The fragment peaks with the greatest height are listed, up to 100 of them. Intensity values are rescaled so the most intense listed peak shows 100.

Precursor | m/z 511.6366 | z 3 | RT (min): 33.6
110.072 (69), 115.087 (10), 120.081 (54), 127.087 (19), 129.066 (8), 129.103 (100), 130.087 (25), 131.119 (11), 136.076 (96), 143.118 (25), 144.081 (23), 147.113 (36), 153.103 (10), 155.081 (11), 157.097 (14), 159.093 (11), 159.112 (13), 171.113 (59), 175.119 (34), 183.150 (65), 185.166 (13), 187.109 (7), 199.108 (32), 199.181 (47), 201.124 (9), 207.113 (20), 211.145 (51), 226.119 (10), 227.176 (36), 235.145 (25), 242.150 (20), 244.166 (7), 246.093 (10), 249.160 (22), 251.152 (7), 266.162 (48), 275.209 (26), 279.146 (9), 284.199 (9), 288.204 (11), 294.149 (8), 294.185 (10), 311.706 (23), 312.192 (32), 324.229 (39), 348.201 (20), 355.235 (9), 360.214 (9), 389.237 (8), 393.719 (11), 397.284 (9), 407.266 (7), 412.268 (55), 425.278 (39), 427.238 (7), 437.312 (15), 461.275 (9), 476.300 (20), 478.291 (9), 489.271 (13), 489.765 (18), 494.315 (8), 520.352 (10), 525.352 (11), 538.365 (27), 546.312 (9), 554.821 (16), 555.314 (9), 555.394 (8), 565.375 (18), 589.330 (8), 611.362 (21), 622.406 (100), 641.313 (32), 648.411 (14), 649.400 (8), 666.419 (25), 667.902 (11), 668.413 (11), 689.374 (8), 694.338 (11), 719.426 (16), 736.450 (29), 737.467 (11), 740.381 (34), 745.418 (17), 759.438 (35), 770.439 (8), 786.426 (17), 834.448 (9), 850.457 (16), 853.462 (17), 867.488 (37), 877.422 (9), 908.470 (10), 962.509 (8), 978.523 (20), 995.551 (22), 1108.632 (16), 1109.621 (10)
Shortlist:
1. TPLLLQMNPIHKK (99%)
Calculated monoisotopic mass: 1531.8909 Da
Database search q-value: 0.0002
Observed mass: 1531.888 Da
Order taken from the database: T1-P2
Peak assignments:
y(1)	147.11
y(2)	275.21
y(3)	412.27
y(4)	525.35
y(5)	622.41
y(5)^2	311.71
y(6)	736.45
y(7)	867.49
y(8)	995.55
y(9)	1108.63
y(9)^2	554.82
y(10)^2	611.36
y(11)^2	667.90
b(2)	199.11
b(3)	312.19
b(4)	425.28
b(5)	538.37
b(6)	666.42
y(1)-18	129.10
y(1)-17	130.09
y(6)-17	719.43
y(6)-17^2	360.21
y(7)-17	850.46
y(8)-17	978.52
y(8)-17^2	489.77
y(9)-17^2	546.31
b(3)-18	294.19
b(4)-18	407.27
b(5)-18	520.35
b(6)-18	648.41
b(6)-17	649.40
a(2)	171.11
a(3)	284.20
a(4)	397.28
int(PLL)	324.23
int(PIH)	348.20
int(LLQ)	355.24
int(PLLL)	437.31
int(PIHK)	476.30
int(PLLLQ)	565.38
imm. H	110.07

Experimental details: Protein cleavage by trypsin. Fragmentation was carried out by HCD.